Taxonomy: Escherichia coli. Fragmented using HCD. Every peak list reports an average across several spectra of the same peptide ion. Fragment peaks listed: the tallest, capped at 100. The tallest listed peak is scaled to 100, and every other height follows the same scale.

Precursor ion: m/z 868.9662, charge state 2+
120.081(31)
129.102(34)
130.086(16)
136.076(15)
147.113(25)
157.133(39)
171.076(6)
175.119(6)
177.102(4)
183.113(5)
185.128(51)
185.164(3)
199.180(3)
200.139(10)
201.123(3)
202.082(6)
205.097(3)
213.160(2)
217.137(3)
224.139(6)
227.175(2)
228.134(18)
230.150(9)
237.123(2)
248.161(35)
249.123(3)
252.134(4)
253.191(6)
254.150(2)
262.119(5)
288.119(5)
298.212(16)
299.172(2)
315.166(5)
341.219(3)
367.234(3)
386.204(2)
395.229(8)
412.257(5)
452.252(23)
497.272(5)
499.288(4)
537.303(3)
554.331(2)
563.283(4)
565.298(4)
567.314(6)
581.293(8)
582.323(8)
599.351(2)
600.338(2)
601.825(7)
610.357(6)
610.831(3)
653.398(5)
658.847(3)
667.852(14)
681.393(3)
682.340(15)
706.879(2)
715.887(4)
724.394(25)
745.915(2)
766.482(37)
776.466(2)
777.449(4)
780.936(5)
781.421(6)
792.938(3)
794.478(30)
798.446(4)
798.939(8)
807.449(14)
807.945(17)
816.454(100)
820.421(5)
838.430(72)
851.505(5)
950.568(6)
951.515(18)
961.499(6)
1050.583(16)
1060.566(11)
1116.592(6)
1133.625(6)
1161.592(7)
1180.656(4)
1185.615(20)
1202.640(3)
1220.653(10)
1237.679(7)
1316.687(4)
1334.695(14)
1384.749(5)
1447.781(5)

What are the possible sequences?
ALLNSM[Carbamidomethyl]VIGVTEGFTK (almost certain)

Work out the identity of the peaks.
838.430 → y8
185.128 → b2
157.133 → a2
248.161 → y2
129.102 → y1-H2O
120.081 → immonium F
147.113 → y1
452.252 → y4
228.134 → internal LN
951.515 → y9
1050.583 → y10
130.086 → y1-NH3
298.212 → b3
682.340 → y6
200.139 → internal LN-CO
230.150 → y2-H2O
395.229 → y3
581.293 → y5
202.082 → internal NS
412.257 → b4
315.166 → internal LNS
183.113 → internal VT-H2O
820.421 → y8-H2O
288.119 → internal TEG
499.288 → b5
563.283 → y5-H2O
177.102 → internal GF-CO
201.123 → internal VT
205.097 → internal GF
185.164 → internal VI-CO
199.180 → internal LL-CO
341.219 → internal LLN
249.123 → internal FT
227.175 → internal LL
213.160 → internal VI

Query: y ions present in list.
y1, y2, y3, y4, y5, y6, y8, y9 and y10.

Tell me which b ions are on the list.
b2, b3, b4 and b5.

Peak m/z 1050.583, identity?
m/z 1050.583 is labelled y10, which refers to the last 10 residues (VIGVTEGFTK), charge 1+.